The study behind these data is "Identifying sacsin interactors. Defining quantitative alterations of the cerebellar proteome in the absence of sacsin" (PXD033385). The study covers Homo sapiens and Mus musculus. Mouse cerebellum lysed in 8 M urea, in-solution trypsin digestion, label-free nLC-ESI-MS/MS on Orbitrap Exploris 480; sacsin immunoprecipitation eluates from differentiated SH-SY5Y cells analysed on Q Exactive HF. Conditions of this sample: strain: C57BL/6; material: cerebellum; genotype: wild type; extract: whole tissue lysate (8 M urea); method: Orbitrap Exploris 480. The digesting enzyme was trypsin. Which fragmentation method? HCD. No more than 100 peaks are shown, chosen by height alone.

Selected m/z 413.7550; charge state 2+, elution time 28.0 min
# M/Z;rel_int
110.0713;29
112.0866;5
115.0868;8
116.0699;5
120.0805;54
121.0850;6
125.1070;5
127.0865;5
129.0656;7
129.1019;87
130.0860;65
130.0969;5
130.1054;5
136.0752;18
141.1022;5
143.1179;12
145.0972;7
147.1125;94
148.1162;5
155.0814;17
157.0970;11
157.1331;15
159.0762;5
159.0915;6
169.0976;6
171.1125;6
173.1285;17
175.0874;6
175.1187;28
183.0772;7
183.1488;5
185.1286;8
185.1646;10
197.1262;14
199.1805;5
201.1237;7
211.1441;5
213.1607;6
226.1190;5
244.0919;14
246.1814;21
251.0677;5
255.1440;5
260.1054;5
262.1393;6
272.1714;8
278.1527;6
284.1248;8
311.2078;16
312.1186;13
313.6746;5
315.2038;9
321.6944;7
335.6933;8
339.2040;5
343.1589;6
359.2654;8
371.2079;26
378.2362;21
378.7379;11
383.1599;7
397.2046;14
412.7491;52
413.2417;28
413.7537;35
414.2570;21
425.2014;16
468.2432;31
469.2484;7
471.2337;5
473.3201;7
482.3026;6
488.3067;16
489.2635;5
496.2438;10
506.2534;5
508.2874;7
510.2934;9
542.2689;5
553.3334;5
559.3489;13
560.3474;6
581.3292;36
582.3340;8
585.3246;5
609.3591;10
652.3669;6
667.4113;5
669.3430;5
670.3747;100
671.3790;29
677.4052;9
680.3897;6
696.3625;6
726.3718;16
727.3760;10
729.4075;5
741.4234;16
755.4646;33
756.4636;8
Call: LAGPELVK (confidence 0.95)
Elemental formula: C38H67N9O11
Theoretical neutral mass: 825.4960 Da
Share of listed intensity explained: 37%
Bonds covered: 5 of 7
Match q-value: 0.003
Protein's organism: Mus musculus
Peptide ends: one end was not made by the enzyme
Order taken from the database: L1-A2, G3-P4
Annotation:
* 129.10 = y1-H2O
* 130.09 = y1-NH3
* 130.11 = y1-H2O iso1
* 147.11 = y1
* 148.12 = y1 iso1
* 157.13 = a2
* 185.13 = b2
* 226.12 = int(AGP)
* 246.18 = y2
* 284.12 = int(GPE)
* 311.21 = a4
* 321.69 = y6 2+
* 339.20 = b4
* 359.27 = y3
* 397.20 = int(GPEL)
* 413.75 = prec 2+
* 414.26 = prec 2+ iso1
* 468.24 = b5
* 469.25 = b5 iso1
* 488.31 = y4
* 553.33 = a6
* 581.33 = b6
* 582.33 = b6 iso1
* 680.39 = b7